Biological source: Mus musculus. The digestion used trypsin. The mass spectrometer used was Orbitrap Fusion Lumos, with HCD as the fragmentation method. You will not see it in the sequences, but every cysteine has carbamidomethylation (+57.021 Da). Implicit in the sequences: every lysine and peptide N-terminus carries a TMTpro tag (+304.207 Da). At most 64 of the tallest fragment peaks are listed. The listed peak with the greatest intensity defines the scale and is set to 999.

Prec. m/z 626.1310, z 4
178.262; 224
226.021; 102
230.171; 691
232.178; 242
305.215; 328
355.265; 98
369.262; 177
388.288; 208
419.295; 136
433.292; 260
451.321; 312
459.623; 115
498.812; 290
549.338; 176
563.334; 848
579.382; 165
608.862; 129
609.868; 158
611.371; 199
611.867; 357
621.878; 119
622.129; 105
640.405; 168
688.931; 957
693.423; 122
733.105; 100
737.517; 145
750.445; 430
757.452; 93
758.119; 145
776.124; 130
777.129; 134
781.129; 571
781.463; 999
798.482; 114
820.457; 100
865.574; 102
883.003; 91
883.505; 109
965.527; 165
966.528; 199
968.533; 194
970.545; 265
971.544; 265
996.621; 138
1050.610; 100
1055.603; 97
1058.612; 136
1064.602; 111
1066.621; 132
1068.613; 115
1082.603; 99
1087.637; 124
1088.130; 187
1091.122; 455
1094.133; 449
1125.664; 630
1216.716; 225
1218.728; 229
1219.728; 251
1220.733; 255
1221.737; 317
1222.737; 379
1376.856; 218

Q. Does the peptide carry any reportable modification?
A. No.

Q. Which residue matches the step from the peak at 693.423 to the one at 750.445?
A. The two peaks differ by 57.022; this matches glycine (G), residue mass 57.021.

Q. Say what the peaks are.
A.
- 305.215: tag ion
- 369.262: b1++
- 433.292: b3++
- 451.321: y1
- 459.623: y7+++
- 498.812: b4++
- 563.334: b5++
- 579.382: y2
- 611.867: b6++
- 621.878: precursor-NH3++++
- 622.129: precursor-NH3++++ iso1
- 640.405: y6++
- 688.931: y7++
- 693.423: y3
- 737.517: b1
- 750.445: y4
- 798.482: PPKGN internal
- 865.574: b3
- 883.003: y11++
- 883.505: y11++ iso1
- 996.621: b4
- 1125.664: b5
- 1376.856: y7

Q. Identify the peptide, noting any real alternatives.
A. KGAMEPPKGNQK
Match probability: 99%